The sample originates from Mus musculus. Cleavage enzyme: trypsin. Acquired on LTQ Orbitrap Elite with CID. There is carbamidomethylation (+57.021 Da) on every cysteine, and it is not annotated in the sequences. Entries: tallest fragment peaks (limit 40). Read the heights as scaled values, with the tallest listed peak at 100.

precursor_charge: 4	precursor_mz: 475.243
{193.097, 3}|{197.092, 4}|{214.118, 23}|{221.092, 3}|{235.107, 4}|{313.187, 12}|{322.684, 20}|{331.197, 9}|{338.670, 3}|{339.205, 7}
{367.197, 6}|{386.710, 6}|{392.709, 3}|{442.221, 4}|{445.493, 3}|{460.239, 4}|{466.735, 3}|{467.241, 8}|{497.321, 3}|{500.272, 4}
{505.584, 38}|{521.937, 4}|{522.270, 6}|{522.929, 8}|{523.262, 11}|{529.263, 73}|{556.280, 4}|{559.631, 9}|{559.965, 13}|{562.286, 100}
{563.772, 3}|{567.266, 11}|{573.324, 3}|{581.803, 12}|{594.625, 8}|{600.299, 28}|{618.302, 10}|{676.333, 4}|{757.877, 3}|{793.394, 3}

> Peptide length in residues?
Peptide length = 17 residues.

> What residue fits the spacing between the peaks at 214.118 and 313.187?
For a gap of 99.069, the match is valine (V), with residue mass 99.068.

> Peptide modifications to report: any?
Yes, it is modified: deamidation on N10.

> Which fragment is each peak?
197.09: b2-NH3, 214.12: b2, 313.19: b3, 367.20: b4-NH3, 386.71: y7^2+, 467.24: y12^3+, 497.32: y4, 505.58: y13^3+, 522.27: y9^2+, 529.26: y14^3+, 562.29: y15^3+, 563.77: b10^2+, 600.30: y16^3+, 757.88: y13^2+, 793.39: y14^2+

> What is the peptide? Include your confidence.
VNVADEVQRN[Deamidated]MGSPRPK
Reliability: high
Lower-ranked matches: n/a

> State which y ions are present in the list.
y4, y7, y9, y12, y13, y14, y15 and y16.

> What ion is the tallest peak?
m/z 562.286 is y15^3+: the last 15 residues (VADEVQRNMGSPRPK), charge 3+.

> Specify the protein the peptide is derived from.
Beta-adducin (Add2, Q9QYB8), residues 443 to 459.